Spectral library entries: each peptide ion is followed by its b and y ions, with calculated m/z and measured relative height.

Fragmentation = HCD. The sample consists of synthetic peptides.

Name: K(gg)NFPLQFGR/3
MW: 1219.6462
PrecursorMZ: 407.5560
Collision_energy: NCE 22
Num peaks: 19
175.119 4 y1
190.108 3 y3(2+)
232.140 13 y2
252.632 2 b3(2+)
254.137 5 y4(2+)
301.158 20 b4(2+)
357.188 16 b2
357.700 6 b5(2+)
359.206 25 y6(2+)
379.209 78 y3
421.730 3 b6(2+)
432.740 5 y7(2+)
504.257 64 b3
507.267 100 y4
601.309 43 b4
620.352 16 y5
714.393 29 b5
717.404 25 y6
842.452 5 b6

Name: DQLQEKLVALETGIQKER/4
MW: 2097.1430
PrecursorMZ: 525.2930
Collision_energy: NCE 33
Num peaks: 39
175.119 13 y1
244.093 56 b2
280.661 2 y4(2+)
304.162 7 y2
337.203 4 y5(2+)
357.177 9 b3
358.536 3 y9(3+)
365.714 12 y6(2+)
371.690 4 b6(2+)
382.216 1 y10(3+)
415.238 3 y11(3+)
416.238 44 y7(2+)
428.232 2 b7(2+)
432.257 13 y3
480.759 40 y8(2+)
485.235 5 b4
495.631 4 y13(3+)
537.301 48 y9(2+)
538.646 2 y14(3+)
560.315 30 y4
572.820 100 y10(2+)
581.332 11 y15(3+)
614.278 9 b5
619.026 49 y16(3+)
622.354 35 y11(2+)
673.399 8 y5
678.896 12 y12(2+)
730.421 27 y6
742.373 7 b6
742.943 8 y13(2+)
807.465 9 y14(2+)
831.468 29 y7
855.457 17 b7
954.525 3 b8
960.511 17 y8
962.523 2 b17(2+)
1025.563 2 b9
1073.595 4 y9
1144.632 3 y10

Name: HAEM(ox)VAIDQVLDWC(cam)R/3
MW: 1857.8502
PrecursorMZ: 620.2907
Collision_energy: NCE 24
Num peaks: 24
175.119 8 y1
292.628 6 b5(2+)
328.147 35 b6(2+)
335.150 8 y2
375.174 7 y5(2+)
384.689 15 b7(2+)
442.203 12 b8(2+)
485.181 5 b4
506.232 12 b9(2+)
521.229 23 y3
555.766 22 b10(2+)
584.250 24 b5
602.793 3 y9(2+)
636.256 51 y4
655.287 42 b6
749.340 100 y5
768.371 35 b7
848.408 28 y6
883.398 15 b8
976.467 5 y7
1011.456 41 b9
1091.494 13 y8
1110.525 10 b10
1204.578 7 y9

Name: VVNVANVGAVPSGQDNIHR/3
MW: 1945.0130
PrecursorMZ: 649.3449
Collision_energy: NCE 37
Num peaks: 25
175.119 12 y1
199.144 19 b2
312.178 7 y2
313.187 30 b3
412.255 4 b4
420.210 1 y7(2+)
425.262 2 y3
463.726 3 y8(2+)
483.293 2 b5
512.252 27 y9(2+)
539.305 19 y4
561.786 2 y10(2+)
597.336 4 b6
654.332 6 y5
696.404 2 b7
753.425 2 b8
782.390 3 y6
824.462 1 b9
839.412 10 y7
926.444 16 y8
1023.497 100 y9
1122.565 9 y10
1193.602 3 y11
1250.624 13 y12
1349.692 2 y13

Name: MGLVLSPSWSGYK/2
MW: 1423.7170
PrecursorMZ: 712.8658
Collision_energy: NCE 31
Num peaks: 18
147.113 4 y1
189.069 39 b2
302.153 94 b3
310.176 2 y2
367.198 8 y3
401.222 20 b4
412.701 5 y7(2+)
454.230 19 y4
514.306 3 b5
601.338 3 b6
640.309 11 y5
727.341 7 y6
824.394 83 y7
911.426 100 y8
1024.510 99 y9
1123.578 30 y10
1236.662 2 y11
1293.684 6 y12

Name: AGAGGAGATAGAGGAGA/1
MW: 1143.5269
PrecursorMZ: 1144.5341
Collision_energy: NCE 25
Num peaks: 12
460.215 27 y7
513.242 37 b8
531.252 22 y8
614.289 59 b9
632.300 45 y9
685.326 56 b10
742.348 41 b11
760.358 41 y11
888.417 22 y13
927.428 88 b14
945.438 35 y14
1055.486 100 b16

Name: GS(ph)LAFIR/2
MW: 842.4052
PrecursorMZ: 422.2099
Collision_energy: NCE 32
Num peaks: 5
175.119 12 y1
288.203 8 y2
435.271 40 y3
506.309 100 y4
619.393 5 y5

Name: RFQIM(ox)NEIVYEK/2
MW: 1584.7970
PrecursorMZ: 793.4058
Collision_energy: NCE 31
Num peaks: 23
147.113 53 y1
276.155 50 y2
304.177 1 b2
403.703 7 b6(2+)
432.235 7 b3
439.219 100 y3
468.224 54 b7(2+)
524.766 18 b8(2+)
538.287 40 y4
545.319 15 b4
574.300 10 b9(2+)
651.371 11 y5
655.832 1 b10(2+)
692.355 19 b5
806.398 12 b6
894.457 1 y7
935.440 80 b7
1041.492 2 y8
1048.524 73 b8
1147.593 93 b9
1282.635 13 y10
1310.656 27 b10
1439.699 16 b11

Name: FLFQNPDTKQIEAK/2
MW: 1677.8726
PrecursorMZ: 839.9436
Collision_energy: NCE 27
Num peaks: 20
147.113 17 y1
218.150 39 y2
261.160 45 b2
347.193 17 y3
408.228 12 b3
572.304 7 y10(2+)
588.335 12 y5
636.333 14 y11(2+)
650.330 21 b5
709.867 81 y12(2+)
731.372 7 b12(2+)
766.409 13 y13(2+)
766.891 7 b13(2+)
817.478 9 y7
1029.557 100 y9
1143.600 44 y10
1271.659 12 y11
1332.695 9 b11
1418.727 11 y12
1461.737 15 b12

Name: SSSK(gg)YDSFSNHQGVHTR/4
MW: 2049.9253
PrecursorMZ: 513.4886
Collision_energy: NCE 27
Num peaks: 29
175.071 32 b2
175.119 5 y1
207.116 12 y3(2+)
276.167 7 y2
278.816 5 y7(3+)
316.830 3 y8(3+)
345.841 8 y9(3+)
349.191 6 y6(2+)
391.669 4 b6(2+)
394.864 9 y10(3+)
413.226 18 y3
417.720 23 y7(2+)
423.874 25 y11(3+)
462.217 6 y12(3+)
474.742 17 y8(2+)
504.241 12 b4
516.571 15 y13(3+)
518.258 100 y9(2+)
569.315 22 y5
591.792 47 y10(2+)
597.284 24 y14(3+)
626.294 71 y15(3+)
635.308 81 y11(2+)
655.305 32 y16(3+)
692.821 53 y12(2+)
697.374 20 y6
774.353 55 y13(2+)
782.332 10 b6
869.364 11 b7

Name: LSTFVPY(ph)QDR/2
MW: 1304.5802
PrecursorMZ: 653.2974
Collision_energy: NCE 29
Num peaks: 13
175.119 4 y1
201.123 3 b2
302.171 2 b3
379.647 16 y5(2+)
429.181 8 y6(2+)
449.239 3 b4
548.308 2 b5
661.234 2 y4
758.287 100 y5
857.355 25 y6
1004.424 11 y7
1105.471 5 y8
1192.503 2 y9

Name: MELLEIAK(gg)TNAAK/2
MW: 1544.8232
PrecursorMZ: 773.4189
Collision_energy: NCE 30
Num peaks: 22
147.113 10 y1
218.150 8 y2
261.090 100 b2
289.187 4 y3
374.174 88 b3
403.230 10 y4
465.772 5 y8(2+)
487.258 16 b4
504.278 30 y5
530.293 3 y9(2+)
586.835 7 y10(2+)
616.301 18 b5
643.377 10 y11(2+)
729.385 6 b6
746.416 31 y6
800.422 7 b7
817.453 85 y7
930.537 69 y8
1042.560 7 b8
1059.579 81 y9
1172.663 37 y10
1285.747 14 y11